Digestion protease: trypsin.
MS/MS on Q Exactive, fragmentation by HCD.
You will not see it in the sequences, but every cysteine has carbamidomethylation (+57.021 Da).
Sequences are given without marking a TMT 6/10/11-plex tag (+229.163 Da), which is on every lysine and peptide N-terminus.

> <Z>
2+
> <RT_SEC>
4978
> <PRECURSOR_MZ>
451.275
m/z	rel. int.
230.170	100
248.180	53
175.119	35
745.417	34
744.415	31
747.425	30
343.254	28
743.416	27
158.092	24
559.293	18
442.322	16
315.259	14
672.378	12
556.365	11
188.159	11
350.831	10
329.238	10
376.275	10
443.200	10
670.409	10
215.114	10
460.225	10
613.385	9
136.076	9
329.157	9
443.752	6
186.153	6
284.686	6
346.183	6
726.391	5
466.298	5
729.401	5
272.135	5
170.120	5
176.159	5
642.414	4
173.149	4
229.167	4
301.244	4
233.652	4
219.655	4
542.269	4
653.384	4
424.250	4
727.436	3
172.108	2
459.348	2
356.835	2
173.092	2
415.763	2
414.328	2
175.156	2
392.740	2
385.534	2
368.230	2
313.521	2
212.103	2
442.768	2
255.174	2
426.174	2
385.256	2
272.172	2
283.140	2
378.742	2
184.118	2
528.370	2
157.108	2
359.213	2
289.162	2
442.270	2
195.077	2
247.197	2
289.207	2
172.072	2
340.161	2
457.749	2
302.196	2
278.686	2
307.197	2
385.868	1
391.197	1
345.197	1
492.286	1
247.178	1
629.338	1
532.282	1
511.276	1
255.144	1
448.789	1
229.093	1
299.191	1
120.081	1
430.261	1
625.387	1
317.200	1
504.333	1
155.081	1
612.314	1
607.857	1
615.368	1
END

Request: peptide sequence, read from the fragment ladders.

At charge 2+, a precursor m/z of 451.275 gives a neutral mass of 900.535 Da.

The y series is read from the C-terminus and starts from water plus a proton (19.018):
y1 175.119: +156.101 = R
y? 289.162: +114.043 = possibly N, or G + G
y? 346.183: +57.021 = G
y? 460.225: +114.042 = N
y? 559.293: +99.068 = V
Spacing between the final y ion and MH+: 342.25 = L/I with the terminal +229.16

Beginning at a proton (1.007), read the b ions from the N-terminus:
b1 343.254: +342.247 = L/I with the terminal +229.16
b2 442.322: +99.068 = V
b3 556.365: +114.043 = N
b4 613.385: +57.020 = G
b5 670.409: +57.024 = G
b6 727.436: +57.027 = G
MH+ less water exceeds the last b ion by 156.10, corresponding to R

The match is LVNGGGR (calculated mass 900.534 Da). The steps do not tell L from I, so the letters chosen there are not shown by the ladders.

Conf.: 99%
Peak annotations: 175.119 [y1], 289.162 [y3], 346.183 [y4], 460.225 [y5], 559.293 [y6], 343.254 [b1], 442.322 [b2], 556.365 [b3], 613.385 [b4], 670.409 [b5], 727.436 [b6], 157.108 [y1-H2O], 158.092 [y1-NH3], 215.114 [y2-NH3], 272.135 [y3-NH3], 329.157 [y4-NH3], 443.200 [y5-NH3], 542.269 [y6-NH3], 653.384 [b5-NH3], 315.259 [a1], 414.328 [a2], 528.370 [a3], 642.414 [a5], 442.270 [prec-H2O 2+], 172.072 [int GGG], 229.093 [int NGG], 230.170 [cleaved tag]